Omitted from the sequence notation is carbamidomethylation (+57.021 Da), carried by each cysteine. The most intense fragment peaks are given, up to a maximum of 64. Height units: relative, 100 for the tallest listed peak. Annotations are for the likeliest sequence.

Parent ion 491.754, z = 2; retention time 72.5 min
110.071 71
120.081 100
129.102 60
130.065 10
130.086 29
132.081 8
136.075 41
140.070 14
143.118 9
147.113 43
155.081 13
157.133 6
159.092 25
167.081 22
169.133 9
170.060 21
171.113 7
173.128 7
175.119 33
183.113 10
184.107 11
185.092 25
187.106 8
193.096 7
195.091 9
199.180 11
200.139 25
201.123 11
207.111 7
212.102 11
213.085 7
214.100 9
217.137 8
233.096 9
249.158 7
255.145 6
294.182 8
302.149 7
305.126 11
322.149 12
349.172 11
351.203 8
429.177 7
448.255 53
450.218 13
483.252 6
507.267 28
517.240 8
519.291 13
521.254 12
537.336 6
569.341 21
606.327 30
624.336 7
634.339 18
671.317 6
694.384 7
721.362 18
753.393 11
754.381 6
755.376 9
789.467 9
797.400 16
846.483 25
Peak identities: 147.113 -> y1 +K, 294.182 -> y2 +F, 351.203 -> y3 +G, 448.255 -> y4 +P, 519.291 -> y5 +A, 606.327 -> y6 +S, 753.393 -> y7 +F, 129.102 -> y1-H2O, 130.086 -> y1-NH3, 212.102 -> b2-H2O, 213.085 -> b2-NH3, 517.240 -> b5-H2O, 671.317 -> b7-H2O, 302.149 -> PGF internal, 120.081 -> imm F
Peptide: QTFSAPGFK
Estimated probability: 99%
Molecular formula: C46H67N11O13; Calculated mass: 981.4920 Da; Intensity explained: 36%; Protein: Autophagy-related protein 16-1 (Atg16l1, Q8C0J2); Location: 524-532; Precursor neutral mass: 981.493 Da; Order not shown by the fragments: Q1-T2

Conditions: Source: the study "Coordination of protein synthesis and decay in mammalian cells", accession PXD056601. Material from Mus musculus was analysed. The proteins had been digested by trypsin. Mass spectrometer: Orbitrap Exploris 480. Fragmentation method: HCD.